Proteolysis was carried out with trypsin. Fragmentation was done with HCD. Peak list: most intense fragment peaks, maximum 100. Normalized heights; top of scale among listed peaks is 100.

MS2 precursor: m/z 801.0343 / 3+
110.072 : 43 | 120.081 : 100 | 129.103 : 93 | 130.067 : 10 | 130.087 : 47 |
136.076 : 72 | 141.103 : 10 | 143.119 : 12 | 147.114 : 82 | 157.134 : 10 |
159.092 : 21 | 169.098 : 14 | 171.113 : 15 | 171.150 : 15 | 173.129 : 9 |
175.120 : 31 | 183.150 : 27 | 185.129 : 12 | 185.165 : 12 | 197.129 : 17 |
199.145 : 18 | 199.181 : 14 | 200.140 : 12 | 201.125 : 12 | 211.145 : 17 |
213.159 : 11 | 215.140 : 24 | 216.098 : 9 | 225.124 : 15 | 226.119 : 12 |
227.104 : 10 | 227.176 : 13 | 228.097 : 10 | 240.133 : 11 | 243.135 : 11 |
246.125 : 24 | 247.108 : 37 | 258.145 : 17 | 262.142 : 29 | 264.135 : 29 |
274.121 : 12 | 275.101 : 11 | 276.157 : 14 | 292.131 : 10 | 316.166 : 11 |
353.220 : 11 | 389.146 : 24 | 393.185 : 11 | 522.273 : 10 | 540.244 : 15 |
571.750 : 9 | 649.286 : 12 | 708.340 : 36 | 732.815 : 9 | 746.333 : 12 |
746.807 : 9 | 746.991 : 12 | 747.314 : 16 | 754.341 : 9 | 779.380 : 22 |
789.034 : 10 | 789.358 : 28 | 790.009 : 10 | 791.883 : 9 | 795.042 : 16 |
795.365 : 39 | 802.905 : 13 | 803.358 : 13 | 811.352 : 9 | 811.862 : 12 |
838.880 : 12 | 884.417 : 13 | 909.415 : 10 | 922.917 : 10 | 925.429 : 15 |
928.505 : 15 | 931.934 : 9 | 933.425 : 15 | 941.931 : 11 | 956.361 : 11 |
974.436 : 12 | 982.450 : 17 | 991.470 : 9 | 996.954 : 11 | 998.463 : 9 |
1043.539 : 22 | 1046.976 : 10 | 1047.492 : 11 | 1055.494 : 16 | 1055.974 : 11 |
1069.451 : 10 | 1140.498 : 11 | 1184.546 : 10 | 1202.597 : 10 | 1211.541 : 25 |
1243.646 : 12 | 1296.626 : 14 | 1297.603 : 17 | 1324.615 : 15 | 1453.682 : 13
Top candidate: QYNLDNKLDGFYIAPAFMDK + a calcium ion in place of two protons (+37.947 Da) (site open)
Probability correct: 0.90
Peak annotations:
| m/z | ion |
|---|---|
| 120.081 | F immonium |
| 129.103 | y1-18 |
| 130.087 | y1-17 |
| 136.076 | Y immonium |
| 147.114 | y1 |
| 240.133 | APA internal |
| 262.142 | y2 |
| 264.135 | a2 |
| 274.121 | b2-18 |
| 275.101 | b2-17 |
| 292.131 | b2 |
| 316.166 | PAF internal |
| 353.220 | IAPA internal |
| 389.146 | b3-17 |
| 393.185 | y3 |
| 540.244 | y4 |
| 571.750 | b9^2 |
| 708.340 | y6 |
| 746.333 | b12-18^2 |
| 746.807 | b12-17^2 |
| 747.314 | b12-17^2 isotope |
| 754.341 | y13-18^2 |
| 779.380 | y7 |
| 795.042 | precursor-18^3 |
| 795.365 | precursor-17^3 |
| 803.358 | b13-17^2 |
| 811.862 | b13^2 |
| 838.880 | b14-17^2 |
| 884.417 | y15^2 |
| 922.917 | b16-17^2 |
| 933.425 | y16-17^2 |
| 941.931 | y16^2 |
| 998.463 | y17^2 |
| 1046.976 | y18-17^2 |
| 1055.494 | y18^2 |
| 1202.597 | y10 |